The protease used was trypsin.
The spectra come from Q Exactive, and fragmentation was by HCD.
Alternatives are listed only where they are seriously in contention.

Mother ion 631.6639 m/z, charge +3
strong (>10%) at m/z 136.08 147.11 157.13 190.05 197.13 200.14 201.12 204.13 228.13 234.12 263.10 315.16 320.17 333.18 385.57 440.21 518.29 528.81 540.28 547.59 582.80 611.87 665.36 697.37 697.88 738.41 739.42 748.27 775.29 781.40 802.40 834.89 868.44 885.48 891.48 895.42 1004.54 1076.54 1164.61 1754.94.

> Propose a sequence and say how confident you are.
* AKPNEVVFLDDFGSNLK	99%

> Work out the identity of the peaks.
{"y1": 147.11, "y5": 518.29, "y6": 665.36, "y6++": 333.18, "y8": 895.42, "b2": 200.14, "b5": 540.28, "b6++": 320.17, "b7": 738.41, "b8": 885.48, "b8-NH3": 868.44, "int(SNL)": 315.16, "int(PNEV)": 440.21}

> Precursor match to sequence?
We calculate m/z 631.6633, so the error is +1.0 ppm.